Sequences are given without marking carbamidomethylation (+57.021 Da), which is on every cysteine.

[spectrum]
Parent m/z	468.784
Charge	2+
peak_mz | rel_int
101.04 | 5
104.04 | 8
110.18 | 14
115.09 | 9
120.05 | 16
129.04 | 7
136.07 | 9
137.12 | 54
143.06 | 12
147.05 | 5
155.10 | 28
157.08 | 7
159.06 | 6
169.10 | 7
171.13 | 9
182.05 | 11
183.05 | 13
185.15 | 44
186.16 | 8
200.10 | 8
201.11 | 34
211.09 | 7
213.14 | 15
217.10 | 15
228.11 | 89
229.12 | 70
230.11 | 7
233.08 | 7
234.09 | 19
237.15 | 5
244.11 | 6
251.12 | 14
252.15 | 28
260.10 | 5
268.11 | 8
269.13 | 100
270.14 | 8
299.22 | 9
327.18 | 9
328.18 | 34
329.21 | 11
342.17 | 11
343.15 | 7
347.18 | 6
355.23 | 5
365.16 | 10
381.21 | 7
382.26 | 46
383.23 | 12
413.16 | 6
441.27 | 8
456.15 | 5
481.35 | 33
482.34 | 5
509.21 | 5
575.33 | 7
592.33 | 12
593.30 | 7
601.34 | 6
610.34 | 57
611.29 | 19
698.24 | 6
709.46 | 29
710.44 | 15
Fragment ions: y1 (155.10), y2 (269.13), y3 (382.26), y4 (481.35), y5 (610.34), y6 (709.46), y6++ (355.23), b2 (115.09), b3 (228.11), b4 (327.18), b5 (456.15), y1-H2O (137.12), y2-H2O (251.12), y2-NH3 (252.15), y3-NH3 (365.16), y5-H2O (592.33), a3 (200.10), a4 (299.22), y3 iso1 (383.23), y4 iso1 (482.34), y5 iso1 (611.29), y6 iso1 (710.44)
First choice: GGLVEVINK[+8.0142]
ID confidence: near certain
Modifications: a heavy SILAC label on K9
Formula: C35[13C]6H73N9[15N]2O13
Theoretical neutral mass: 935.5531 Da
Share of listed intensity explained: 54%
Precursor neutral mass: 935.553 Da

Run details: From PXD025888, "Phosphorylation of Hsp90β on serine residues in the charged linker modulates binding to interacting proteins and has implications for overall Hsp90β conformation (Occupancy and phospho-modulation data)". The sample comes from Homo sapiens. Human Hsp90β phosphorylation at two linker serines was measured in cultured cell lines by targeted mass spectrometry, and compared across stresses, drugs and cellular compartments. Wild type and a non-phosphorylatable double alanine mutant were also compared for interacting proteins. Instrument for these spectra: Orbitrap Fusion. Fragment masses are of low resolution, good to about 0.5 m/z.